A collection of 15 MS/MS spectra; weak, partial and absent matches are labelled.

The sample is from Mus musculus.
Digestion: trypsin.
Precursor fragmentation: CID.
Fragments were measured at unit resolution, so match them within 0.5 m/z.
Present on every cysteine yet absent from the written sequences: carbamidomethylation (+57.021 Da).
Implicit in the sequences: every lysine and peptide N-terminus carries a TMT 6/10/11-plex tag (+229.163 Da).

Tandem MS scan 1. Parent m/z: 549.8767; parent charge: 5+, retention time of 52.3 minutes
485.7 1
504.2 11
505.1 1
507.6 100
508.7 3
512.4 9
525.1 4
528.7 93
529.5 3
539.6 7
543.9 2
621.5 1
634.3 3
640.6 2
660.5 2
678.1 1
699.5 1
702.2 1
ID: no confident match

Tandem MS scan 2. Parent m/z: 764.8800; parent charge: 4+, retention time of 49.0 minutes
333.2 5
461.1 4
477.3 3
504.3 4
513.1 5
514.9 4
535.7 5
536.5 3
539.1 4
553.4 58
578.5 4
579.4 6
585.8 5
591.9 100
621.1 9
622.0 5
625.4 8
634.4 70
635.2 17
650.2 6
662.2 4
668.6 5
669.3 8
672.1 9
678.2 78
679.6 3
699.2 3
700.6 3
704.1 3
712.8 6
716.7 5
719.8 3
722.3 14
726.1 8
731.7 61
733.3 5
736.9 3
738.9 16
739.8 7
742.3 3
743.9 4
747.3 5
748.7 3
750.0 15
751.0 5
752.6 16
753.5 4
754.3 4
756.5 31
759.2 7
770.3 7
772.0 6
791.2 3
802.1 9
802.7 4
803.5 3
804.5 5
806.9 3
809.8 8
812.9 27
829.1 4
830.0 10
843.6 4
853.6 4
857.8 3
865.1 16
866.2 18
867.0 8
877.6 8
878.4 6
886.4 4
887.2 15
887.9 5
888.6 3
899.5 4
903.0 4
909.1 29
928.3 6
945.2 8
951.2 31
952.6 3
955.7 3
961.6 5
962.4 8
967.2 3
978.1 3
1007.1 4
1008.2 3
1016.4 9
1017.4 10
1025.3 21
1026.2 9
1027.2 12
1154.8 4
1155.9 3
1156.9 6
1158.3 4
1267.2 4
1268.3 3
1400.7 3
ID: RVEVKPYVLDDQMCDECQGTR
Confidence: 95%
Mods: only the fixed ones; Protein: Cytoplasmic polyadenylation element-binding protein 3 (Cpeb3, Q7TN99)
Peak identities:
461.1: y4
553.4: b10^3+
591.9: b11^3+
621.1: y5
634.4: b12^3+
678.2: b13^3+
731.7: b14^3+
750.0: y6
751.0: y6 iso1
812.9: b16^3+
865.1: y7
866.2: b17^3+
887.2: b11^2+
951.2: b12^2+
1016.4: b13^2+
1025.3: y8
1026.2: y8 iso1

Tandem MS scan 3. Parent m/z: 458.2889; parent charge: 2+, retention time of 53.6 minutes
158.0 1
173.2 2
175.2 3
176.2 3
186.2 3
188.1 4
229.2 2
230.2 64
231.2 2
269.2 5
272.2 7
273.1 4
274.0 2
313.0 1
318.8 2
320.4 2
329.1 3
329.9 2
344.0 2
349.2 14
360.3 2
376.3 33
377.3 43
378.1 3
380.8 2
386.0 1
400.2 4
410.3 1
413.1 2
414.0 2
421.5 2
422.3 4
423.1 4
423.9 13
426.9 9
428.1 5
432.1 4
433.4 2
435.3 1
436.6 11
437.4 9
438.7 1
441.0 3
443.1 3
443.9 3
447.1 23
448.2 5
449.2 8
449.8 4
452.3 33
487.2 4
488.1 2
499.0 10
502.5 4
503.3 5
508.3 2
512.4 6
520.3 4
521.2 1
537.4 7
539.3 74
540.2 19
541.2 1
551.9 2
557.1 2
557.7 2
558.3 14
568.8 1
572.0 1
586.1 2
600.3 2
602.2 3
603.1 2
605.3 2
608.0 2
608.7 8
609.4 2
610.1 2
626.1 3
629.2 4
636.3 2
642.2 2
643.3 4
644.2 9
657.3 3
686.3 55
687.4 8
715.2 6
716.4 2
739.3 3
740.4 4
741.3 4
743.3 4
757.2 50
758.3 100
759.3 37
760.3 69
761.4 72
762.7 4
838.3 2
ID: not identified

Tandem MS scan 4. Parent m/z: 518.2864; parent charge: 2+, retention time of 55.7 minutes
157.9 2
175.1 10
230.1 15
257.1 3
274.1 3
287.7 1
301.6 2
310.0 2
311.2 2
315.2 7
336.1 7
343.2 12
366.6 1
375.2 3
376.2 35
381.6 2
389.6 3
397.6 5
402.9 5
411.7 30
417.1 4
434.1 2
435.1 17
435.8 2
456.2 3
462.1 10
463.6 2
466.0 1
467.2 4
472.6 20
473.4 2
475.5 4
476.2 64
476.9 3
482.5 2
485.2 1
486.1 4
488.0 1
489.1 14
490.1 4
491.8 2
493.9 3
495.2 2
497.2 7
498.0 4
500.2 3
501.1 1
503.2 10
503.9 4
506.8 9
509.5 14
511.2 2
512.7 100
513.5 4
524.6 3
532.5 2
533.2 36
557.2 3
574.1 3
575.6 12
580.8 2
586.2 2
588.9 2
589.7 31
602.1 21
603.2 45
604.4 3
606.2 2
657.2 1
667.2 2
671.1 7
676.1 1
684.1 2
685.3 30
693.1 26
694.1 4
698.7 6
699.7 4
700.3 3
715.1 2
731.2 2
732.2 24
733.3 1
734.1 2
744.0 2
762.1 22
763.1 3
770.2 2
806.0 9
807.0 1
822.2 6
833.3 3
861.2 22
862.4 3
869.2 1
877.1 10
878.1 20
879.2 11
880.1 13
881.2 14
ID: unidentified

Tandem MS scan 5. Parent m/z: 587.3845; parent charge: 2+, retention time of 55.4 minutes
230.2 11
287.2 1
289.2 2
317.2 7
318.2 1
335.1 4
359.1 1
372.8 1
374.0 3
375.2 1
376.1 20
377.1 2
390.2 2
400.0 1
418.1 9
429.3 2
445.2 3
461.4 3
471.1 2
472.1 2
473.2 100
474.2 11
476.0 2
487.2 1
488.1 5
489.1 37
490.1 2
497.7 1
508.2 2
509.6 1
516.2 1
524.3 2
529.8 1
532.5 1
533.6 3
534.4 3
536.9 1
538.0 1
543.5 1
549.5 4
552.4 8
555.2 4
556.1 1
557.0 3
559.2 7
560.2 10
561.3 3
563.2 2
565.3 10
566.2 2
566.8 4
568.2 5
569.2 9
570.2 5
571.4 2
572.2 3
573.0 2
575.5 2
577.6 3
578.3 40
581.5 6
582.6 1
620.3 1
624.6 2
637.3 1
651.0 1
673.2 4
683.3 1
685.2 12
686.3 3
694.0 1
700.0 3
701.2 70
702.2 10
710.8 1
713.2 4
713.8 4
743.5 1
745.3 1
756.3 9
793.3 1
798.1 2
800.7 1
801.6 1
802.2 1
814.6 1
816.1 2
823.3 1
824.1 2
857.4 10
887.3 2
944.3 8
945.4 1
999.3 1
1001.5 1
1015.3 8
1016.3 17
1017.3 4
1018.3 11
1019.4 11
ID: STAVIPK
Confidence: 30%
Peak identities:
376.1: y1
377.1: y1 iso1
390.2: a2
418.1: b2
471.1: b3-18
473.2: y2
474.2: y2 iso1
489.1: b3
490.1: b3 iso1
568.2: y3-18
569.2: y3-17
578.3: precursor-18^2+
685.2: y4
686.3: y4 iso1
701.2: b5
702.2: b5 iso1
756.3: y5
857.4: y6

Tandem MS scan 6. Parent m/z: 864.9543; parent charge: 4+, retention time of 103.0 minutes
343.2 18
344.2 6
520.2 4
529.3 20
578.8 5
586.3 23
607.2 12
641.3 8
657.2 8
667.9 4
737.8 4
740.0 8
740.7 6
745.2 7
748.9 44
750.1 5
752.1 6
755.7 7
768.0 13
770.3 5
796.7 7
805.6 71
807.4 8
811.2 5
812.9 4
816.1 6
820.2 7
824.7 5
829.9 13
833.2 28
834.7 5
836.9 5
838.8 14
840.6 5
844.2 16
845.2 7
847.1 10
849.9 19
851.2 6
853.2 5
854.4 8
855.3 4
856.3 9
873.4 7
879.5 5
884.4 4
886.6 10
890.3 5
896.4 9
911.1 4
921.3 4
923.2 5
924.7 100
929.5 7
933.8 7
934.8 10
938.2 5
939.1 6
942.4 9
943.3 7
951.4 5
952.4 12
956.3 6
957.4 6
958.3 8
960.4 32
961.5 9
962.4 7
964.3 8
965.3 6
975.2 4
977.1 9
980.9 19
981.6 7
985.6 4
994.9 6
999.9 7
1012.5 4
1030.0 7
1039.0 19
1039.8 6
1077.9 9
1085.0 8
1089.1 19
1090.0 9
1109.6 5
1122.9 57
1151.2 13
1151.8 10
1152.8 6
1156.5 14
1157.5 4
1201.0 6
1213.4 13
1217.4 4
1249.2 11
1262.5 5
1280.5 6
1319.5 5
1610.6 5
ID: TLDGEAGSPVGPDALPADGQVPATQLLAGWPAR
Confidence: 99%
Mods: only the fixed ones; Protein: Disabled homolog 2-interacting protein (Dab2ip, Q3UHC7)
Peak identities:
343.2: y3
529.3: y4
586.3: y5
657.2: y6
745.2: b5
748.9: b14^2+
770.3: y7
805.6: b15^2+
840.6: y16^2+
854.4: b16^2+
873.4: b7
924.7: y18^2+
942.4: b8-18
943.3: b8-18 iso1
960.4: b8
961.5: b8 iso1
980.9: y19^2+
1089.1: b21^2+
1122.9: y22^2+
1151.2: y23^2+
1156.5: b10
1157.5: b10 iso1
1213.4: b11
1249.2: y25^2+
1280.5: y12

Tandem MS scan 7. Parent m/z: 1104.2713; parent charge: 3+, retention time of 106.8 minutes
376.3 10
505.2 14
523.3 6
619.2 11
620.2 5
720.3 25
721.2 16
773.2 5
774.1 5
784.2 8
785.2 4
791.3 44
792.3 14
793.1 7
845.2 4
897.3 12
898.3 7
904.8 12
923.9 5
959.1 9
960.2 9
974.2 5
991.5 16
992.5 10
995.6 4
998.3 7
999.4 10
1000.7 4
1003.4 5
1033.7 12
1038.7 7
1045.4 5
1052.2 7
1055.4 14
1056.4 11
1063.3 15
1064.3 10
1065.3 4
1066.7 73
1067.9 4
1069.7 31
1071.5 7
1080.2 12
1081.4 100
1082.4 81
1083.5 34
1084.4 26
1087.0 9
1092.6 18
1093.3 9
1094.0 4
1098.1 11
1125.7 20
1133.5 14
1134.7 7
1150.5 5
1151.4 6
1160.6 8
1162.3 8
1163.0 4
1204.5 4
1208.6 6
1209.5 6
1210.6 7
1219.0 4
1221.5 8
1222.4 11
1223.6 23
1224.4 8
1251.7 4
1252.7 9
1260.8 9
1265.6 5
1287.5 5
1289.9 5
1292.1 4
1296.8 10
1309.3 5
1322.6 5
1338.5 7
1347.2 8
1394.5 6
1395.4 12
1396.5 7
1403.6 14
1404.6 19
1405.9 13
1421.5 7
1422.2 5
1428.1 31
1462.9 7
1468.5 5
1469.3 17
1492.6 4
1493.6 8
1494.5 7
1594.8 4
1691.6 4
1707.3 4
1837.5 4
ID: YYLDITTPPTPLQLQQFASLATNEK
Confidence: 99%
Mods: only the fixed ones; Protein: Nitric oxide synthase 1 (Nos1, Q9Z0J4)
Peak identities:
376.3: y1
505.2: y2
619.2: y3
620.2: y3 iso1
720.3: y4
784.2: b4
785.2: b4 iso1
791.3: y5
792.3: y5 iso1
897.3: b5
898.3: b5 iso1
959.1: y15^2+
991.5: y7
992.5: y7 iso1
998.3: b6
1071.5: a7
1081.4: b7-18
1082.4: b7-18 iso1
1160.6: b18^2+
1209.5: y9
1251.7: b20-18^2+
1260.8: b20^2+
1265.6: a9
1403.6: b23^2+

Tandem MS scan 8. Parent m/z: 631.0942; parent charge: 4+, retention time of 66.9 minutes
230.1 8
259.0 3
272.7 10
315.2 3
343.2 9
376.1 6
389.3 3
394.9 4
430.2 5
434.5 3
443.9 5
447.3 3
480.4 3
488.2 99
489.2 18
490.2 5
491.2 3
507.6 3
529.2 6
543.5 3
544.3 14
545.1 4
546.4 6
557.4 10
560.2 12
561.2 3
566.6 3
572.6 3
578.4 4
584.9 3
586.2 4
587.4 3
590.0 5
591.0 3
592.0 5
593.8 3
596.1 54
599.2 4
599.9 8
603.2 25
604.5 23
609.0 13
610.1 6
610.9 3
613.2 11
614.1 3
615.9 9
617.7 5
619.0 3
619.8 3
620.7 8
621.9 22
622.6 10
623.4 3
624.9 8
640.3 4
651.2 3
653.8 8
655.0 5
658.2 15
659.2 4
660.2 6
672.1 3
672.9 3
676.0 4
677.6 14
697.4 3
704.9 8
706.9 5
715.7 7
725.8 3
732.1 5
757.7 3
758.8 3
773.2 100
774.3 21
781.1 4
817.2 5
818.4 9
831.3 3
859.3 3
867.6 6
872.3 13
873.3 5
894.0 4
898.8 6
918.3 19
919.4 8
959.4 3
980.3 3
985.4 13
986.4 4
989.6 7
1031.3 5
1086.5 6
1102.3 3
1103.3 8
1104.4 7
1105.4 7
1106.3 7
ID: VTGGQTIQVETSSESPFPAK
Confidence: 99%
Mods: only the fixed ones; Protein: Microtubule-associated protein 2 (Map2, P20357)
Peak identities:
272.7: y3^2+ or b4^2+
376.1: y1
447.3: y2
544.3: y3 or b4
557.4: b9^2+
621.9: b10^2+
773.2: b6
774.3: b6 iso1
818.4: y13^2+

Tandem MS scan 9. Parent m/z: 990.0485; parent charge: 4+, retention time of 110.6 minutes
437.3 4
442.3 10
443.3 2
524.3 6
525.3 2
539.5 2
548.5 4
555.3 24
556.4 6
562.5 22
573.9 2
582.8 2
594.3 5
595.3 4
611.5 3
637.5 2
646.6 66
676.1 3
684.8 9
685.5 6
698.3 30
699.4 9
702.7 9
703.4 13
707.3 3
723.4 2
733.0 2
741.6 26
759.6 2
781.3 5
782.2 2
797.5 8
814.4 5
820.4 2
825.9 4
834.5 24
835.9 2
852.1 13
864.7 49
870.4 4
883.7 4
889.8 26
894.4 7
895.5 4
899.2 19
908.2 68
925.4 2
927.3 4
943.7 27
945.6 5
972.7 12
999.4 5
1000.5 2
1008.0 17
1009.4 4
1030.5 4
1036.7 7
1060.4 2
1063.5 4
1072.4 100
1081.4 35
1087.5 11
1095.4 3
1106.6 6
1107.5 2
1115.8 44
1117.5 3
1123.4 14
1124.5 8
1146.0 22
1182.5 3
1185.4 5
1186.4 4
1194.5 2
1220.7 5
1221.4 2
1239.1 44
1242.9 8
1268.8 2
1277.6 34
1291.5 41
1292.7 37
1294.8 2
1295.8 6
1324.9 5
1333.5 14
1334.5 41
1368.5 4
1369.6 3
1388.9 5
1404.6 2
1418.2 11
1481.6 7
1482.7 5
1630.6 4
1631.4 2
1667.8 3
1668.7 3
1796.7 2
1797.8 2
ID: LVLPELNSSGELWEFQASPLLLPAPTQVPQLQGR
Confidence: 99%
Mods: only the fixed ones; Protein: Coiled-coil domain-containing protein 22 (Ccdc22, Q9JIG7)
Peak identities:
442.3: b2
443.3: b2 iso1
555.3: b3
556.4: b3 iso1
562.5: y10^2+
646.6: y12^2+
684.8: b11^2+
698.3: y6
699.4: y6 iso1
703.4: y13^2+
741.6: b12^2+
781.3: b5
782.2: b5 iso1
797.5: y7
834.5: b13^2+
864.7: y16^2+
894.4: b6
895.5: b6 iso1
899.2: y17-18^2+ or b14^2+
908.2: y17^2+
925.4: y8
943.7: y18^2+
972.7: b15^2+
1008.0: y19^2+
1009.4: y9-17
1072.4: b17^2+
1081.4: y20^2+
1095.4: b8
1115.8: b18^2+
1123.4: y10
1124.5: y10 iso1
1146.0: y21^2+
1182.5: b9
1194.5: y11
1220.7: b20^2+
1239.1: y22^2+
1277.6: b21^2+
1291.5: y12
1292.7: y12 iso1
1333.5: b22^2+
1368.5: b11
1369.6: b11 iso1
1404.6: y13
1418.2: b24^2+
1481.6: b12
1482.7: b12 iso1
1667.8: b13
1668.7: b13 iso1
1796.7: b14
1797.8: b14 iso1

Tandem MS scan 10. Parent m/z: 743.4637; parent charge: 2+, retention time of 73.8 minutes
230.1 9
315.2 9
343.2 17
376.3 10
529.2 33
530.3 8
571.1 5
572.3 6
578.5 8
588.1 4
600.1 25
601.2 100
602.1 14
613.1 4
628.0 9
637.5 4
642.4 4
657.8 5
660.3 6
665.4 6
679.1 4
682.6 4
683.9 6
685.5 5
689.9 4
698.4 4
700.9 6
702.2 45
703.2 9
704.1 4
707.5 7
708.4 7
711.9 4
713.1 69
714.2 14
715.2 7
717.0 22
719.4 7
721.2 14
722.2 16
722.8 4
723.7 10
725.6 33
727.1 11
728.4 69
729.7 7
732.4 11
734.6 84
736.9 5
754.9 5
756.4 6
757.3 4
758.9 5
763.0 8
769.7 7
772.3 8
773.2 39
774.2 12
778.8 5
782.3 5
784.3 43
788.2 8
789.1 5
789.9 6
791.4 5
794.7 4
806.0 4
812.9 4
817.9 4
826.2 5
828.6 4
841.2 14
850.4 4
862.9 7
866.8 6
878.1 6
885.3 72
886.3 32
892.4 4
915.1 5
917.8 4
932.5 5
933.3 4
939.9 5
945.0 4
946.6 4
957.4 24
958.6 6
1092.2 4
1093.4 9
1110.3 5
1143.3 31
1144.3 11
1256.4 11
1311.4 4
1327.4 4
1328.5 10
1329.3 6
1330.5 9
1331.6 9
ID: LWALATPQK
Confidence: 99%
Mods: only the fixed ones
Peak identities:
315.2: a1
529.2: b2
530.3: b2 iso1
600.1: b3
601.2: y3
602.1: y3 iso1
702.2: y4
703.2: y4 iso1
713.1: b4
714.2: b4 iso1
734.6: precursor-18^2+
773.2: y5
774.2: y5 iso1
784.3: b5
885.3: b6
886.3: y6
957.4: y7
958.6: y7 iso1
1093.4: b8-17
1143.3: y8
1144.3: y8 iso1

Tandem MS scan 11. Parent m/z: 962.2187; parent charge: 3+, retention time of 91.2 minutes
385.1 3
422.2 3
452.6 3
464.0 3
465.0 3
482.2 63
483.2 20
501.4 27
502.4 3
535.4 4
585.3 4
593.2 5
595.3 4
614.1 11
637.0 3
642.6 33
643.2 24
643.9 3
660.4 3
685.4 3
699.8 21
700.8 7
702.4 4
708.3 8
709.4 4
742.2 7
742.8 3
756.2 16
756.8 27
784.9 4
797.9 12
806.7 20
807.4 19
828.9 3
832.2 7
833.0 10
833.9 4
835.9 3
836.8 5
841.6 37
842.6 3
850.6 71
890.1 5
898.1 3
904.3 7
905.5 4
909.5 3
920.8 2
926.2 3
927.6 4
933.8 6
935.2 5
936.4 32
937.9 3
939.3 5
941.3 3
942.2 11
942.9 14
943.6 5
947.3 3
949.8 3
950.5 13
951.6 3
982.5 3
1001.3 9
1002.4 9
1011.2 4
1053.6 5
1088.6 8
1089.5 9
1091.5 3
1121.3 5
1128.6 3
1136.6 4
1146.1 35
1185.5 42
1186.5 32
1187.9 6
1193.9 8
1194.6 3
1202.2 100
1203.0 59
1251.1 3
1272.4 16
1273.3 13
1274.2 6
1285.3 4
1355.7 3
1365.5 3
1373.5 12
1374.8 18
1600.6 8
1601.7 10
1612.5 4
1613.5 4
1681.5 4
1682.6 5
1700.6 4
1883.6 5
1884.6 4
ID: IRDNLGISADNLTSPSPPVLIPPLR
Confidence: 99%
Mods: only the fixed ones; Protein: Ral GTPase-activating protein subunit alpha-1 (Ralgapa1, Q6GYP7)
Peak identities:
385.1: y3
482.2: y4
483.2: y4 iso1
501.4: y9^2+
595.3: y5
614.1: b3
642.6: b10^2+
699.8: b11^2+
708.3: y6
709.4: y6 iso1
756.8: b12^2+
797.9: b13-18^2+
806.7: b13^2+
807.4: y7
841.6: b14-18^2+ or b5
850.6: b14^2+
904.3: y8
905.5: y8 iso1
942.9: b16^2+
1001.3: y9
1088.6: y10
1089.5: b19^2+
1146.1: b20^2+
1185.5: y11
1186.5: y11 iso1
1202.2: b21^2+
1272.4: y12
1273.3: y12 iso1
1373.5: y13

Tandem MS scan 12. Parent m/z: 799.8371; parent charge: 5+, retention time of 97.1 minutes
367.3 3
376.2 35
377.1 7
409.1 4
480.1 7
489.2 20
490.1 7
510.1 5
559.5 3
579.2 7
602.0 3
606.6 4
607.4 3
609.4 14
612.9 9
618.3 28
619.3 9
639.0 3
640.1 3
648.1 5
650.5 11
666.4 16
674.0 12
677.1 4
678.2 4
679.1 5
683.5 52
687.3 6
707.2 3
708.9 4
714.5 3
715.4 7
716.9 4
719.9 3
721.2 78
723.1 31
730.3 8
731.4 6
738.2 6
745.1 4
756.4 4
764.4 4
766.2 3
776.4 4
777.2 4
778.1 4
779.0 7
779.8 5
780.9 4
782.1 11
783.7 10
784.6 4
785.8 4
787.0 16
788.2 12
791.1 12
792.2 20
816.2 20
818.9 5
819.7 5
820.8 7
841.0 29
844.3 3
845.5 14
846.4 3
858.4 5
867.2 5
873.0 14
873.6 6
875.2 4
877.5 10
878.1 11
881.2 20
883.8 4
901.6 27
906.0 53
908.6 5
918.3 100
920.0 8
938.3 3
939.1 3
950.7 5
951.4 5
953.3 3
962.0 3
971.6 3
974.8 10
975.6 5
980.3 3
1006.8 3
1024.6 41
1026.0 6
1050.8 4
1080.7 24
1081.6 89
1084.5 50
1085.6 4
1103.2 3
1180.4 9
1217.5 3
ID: EAVRPSAVGEGQGDPPGDVLPTPLAPMPLAEVELK
Confidence: 90%
Mods: only the fixed ones; Protein: GRIP1-associated protein 1 (Gripap1, Q8VD04)
Peak identities:
376.2: y1
377.1: y1 iso1
489.2: y2
490.1: y2 iso1
618.3: y3
619.3: y3 iso1
792.2: b14^2+
918.3: y15^2+
974.8: b18^2+
1081.6: y18^2+
1180.4: b22^2+

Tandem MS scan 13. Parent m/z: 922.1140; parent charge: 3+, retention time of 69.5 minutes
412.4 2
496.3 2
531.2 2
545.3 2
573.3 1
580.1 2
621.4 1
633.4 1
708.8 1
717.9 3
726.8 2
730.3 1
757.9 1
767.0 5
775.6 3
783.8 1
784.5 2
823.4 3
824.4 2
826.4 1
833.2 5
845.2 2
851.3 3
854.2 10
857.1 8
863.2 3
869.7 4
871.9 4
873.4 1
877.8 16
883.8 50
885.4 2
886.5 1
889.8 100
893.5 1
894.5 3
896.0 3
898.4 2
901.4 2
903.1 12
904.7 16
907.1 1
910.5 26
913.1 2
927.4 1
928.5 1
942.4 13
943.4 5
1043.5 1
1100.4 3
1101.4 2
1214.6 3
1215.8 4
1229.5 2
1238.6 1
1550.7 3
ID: S(ph)KS(ph)PASTSSVNGTPGSQLSTPR
Confidence: 60%
Not ruled out: SKS(ph)PASTS(ph)SVNGTPGSQLSTPR (confidence 5%)
Peak identities (first sequence):
412.4: b3-98^2+
545.3: b5^2+
823.4: b3-98
833.2: b11^2+
845.2: y8
863.2: b13-98^2+
889.8: precursor-98^3+
903.1: b13-18^2+
942.4: y9
943.4: y9 iso1
1100.4: y11
1101.4: y11 iso1
1214.6: y12
1550.7: b10

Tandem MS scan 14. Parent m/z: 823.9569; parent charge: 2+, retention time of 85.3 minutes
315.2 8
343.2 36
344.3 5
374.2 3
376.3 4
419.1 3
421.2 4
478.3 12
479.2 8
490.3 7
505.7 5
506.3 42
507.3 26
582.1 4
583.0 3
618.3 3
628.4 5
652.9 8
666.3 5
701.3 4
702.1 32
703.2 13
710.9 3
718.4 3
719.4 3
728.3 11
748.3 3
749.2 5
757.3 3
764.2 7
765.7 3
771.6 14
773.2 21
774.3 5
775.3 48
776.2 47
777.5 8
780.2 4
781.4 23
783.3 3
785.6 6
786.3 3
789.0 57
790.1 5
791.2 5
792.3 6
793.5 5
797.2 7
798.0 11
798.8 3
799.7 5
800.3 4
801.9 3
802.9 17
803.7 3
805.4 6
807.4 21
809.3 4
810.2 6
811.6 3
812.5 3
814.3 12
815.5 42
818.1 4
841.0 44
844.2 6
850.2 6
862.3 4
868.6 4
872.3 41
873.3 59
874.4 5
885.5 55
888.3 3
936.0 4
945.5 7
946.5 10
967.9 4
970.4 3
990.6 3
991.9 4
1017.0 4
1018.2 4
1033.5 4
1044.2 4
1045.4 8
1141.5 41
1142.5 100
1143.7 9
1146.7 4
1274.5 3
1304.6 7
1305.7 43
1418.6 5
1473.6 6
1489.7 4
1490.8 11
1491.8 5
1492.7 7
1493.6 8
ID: LYPGDAVSLQGAAR
Confidence: 95%
Mods: only the fixed ones; Protein: Carbohydrate sulfotransferase 2 (Chst2, Q80WV3)
Peak identities:
315.2: a1
343.2: b1
374.2: y4
478.3: a2
506.3: b2
652.9: y13^2+
702.1: y7
703.2: y7 iso1
757.3: b5-18
775.3: b5
783.3: y8-18
872.3: y9
945.5: b7
970.4: y10-17
1141.5: y12
1304.6: y13

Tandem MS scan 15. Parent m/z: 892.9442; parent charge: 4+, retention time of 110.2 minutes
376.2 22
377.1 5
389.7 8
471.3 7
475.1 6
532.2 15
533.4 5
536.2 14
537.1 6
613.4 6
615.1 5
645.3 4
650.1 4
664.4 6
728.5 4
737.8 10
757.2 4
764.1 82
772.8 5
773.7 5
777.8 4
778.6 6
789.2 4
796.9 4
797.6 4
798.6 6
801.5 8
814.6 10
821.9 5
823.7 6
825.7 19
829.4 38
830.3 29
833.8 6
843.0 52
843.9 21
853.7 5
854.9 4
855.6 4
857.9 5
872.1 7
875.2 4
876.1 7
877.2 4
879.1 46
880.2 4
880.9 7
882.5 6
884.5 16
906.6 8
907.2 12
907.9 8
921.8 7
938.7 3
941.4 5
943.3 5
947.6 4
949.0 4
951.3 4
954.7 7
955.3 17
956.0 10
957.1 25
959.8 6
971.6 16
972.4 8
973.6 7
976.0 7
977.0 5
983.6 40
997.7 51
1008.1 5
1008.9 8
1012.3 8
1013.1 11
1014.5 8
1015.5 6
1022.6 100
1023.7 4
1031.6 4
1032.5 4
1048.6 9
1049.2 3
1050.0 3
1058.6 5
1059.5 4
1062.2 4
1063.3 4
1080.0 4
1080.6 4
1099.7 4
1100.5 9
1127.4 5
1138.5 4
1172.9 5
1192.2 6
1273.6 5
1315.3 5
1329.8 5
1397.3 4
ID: LEQEFGEYFTAIVQGDTLEDIYNQCK
Confidence: 90%
Mods: only the fixed ones; Protein: Disks large homolog 2 (Dlg2, Q91XM9)
Peak identities:
376.2: y1
377.1: y1 iso1
536.2: y2
537.1: y2 iso1
664.4: y3
814.6: y11^2+
829.4: b12^2+
843.0: y12^2+
879.1: b13^2+
907.2: y13^2+
941.4: y5
971.6: b15^2+
1013.1: y15^2+
1048.6: y16^2+